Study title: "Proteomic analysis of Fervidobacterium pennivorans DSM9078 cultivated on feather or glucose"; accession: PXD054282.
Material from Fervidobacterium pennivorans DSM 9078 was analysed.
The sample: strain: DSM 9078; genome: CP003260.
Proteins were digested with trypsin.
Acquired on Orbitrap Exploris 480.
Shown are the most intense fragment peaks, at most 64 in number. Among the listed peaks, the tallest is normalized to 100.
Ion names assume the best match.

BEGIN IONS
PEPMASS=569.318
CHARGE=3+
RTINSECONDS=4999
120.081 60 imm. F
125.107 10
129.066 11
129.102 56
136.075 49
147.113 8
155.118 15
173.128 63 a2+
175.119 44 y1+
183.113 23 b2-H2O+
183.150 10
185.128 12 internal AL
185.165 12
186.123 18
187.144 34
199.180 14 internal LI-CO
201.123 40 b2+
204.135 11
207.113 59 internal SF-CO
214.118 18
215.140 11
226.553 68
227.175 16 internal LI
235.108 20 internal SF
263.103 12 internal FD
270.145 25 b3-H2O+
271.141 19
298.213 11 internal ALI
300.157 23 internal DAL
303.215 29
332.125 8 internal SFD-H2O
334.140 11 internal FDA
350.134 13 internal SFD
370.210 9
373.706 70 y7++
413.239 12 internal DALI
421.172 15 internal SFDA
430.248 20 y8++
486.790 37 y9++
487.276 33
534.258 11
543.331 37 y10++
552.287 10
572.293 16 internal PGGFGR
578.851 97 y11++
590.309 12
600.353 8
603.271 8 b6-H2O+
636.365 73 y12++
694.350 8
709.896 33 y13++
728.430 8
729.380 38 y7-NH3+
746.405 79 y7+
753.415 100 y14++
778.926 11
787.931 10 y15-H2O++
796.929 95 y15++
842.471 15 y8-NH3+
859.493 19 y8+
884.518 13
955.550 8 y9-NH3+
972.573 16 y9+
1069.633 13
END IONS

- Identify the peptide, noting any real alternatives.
  LSSFDALIIPGGFGRR
ID confidence: firm